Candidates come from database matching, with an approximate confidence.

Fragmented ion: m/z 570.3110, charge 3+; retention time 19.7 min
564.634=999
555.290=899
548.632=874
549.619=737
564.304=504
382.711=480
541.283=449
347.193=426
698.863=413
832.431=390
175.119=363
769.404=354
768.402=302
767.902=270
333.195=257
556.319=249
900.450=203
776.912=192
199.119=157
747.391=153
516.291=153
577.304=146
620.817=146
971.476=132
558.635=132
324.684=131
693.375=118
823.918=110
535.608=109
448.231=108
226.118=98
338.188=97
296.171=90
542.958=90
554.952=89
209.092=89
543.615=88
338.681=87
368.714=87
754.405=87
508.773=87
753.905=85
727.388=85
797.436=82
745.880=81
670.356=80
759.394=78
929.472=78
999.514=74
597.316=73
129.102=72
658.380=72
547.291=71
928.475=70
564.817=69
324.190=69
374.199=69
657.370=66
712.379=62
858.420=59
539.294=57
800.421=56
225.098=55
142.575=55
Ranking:
1. QR[Dimethyl]GVSHAMGGR[Dimethyl]GGINR (confidence 85%)
Modified residues: dimethylation on R2 and dimethylation on R11 | Calculated mass: 1707.9063 Da | Bonds covered: 9 of 15 | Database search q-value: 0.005 | Protein: Nucleoprotein TPR (TPR, P12270) | Protein's organism: Homo sapiens | Observed mass: 1707.911 Da
Fragment matches: 175.119 -> y1, 225.098 -> int. SH, 296.171 -> b2-NH3, 338.188 -> b6-H2O(2+), 338.681 -> b6-NH3(2+), 347.193 -> b6(2+), 374.199 -> b7-NH3(2+), 382.711 -> b7(2+), 448.231 -> b8(2+), 508.773 -> y10(2+), 516.291 -> y5, 539.294 -> b5-NH3, 556.319 -> b5, 564.304 -> parent-H2O(3+), 564.634 -> parent-NH3(3+), 577.304 -> y11(2+), 597.316 -> b11(2+), 620.817 -> y12(2+), 670.356 -> y13(2+), 693.375 -> b6, 698.863 -> y14(2+), 747.391 -> b7-NH3, 759.394 -> b15-NH3(2+), 767.902 -> b15(2+), 768.402 -> b15(2+) M+1, 797.436 -> y8-NH3, 928.475 -> y9-NH3, 929.472 -> y9-NH3 M+1, 999.514 -> y10-NH3

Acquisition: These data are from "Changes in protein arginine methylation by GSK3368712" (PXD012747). organism=Homo sapiens. Peptides were produced with trypsin as the protease. Acquired with HCD fragmentation.